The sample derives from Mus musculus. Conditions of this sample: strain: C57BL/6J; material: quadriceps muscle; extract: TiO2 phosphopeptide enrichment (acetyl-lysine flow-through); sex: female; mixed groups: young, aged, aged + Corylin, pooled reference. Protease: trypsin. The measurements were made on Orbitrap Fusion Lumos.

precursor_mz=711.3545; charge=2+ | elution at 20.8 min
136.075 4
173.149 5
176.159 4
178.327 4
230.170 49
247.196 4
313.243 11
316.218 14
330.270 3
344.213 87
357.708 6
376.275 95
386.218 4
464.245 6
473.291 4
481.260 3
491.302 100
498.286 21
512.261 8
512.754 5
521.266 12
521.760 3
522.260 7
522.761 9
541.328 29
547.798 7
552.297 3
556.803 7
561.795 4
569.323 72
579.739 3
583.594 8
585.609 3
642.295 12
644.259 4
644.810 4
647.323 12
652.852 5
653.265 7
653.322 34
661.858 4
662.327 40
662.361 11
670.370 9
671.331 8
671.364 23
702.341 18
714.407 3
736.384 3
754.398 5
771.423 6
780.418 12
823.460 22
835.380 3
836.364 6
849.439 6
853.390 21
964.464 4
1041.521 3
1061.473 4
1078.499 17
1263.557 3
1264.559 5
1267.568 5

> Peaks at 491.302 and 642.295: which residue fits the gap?
A residue mass of 150.994, that of cysteine (C) with trioxidation, matches the observed gap of 150.993.

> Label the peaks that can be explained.
mz,ion
376.275,y1
491.302,y2
642.295,y3
853.390,y5
1078.499,y8
344.213,b1
498.286,b3
569.323,b4
780.418,b6
473.291,y2-H2O
835.380,y5-H2O
836.364,y5-NH3
1061.473,y8-NH3
481.260,b3-NH3
552.297,b4-NH3
316.218,a1
541.328,a4
230.170,cleaved tag

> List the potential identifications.
(+229.16)-NPGAPNC(+47.98)DK(+229.16) (90%)

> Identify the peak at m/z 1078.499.
The ion observed at m/z 1078.499 is y8. It represents the last 8 residues (PGAPNCDK), charge 1+.

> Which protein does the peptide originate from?
Sarcalumenin (Srl, Q7TQ48), residues 450 to 458.

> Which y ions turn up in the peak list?
y1, y2, y3, y5 and y8.

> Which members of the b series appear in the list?
b1, b3, b4 and b6.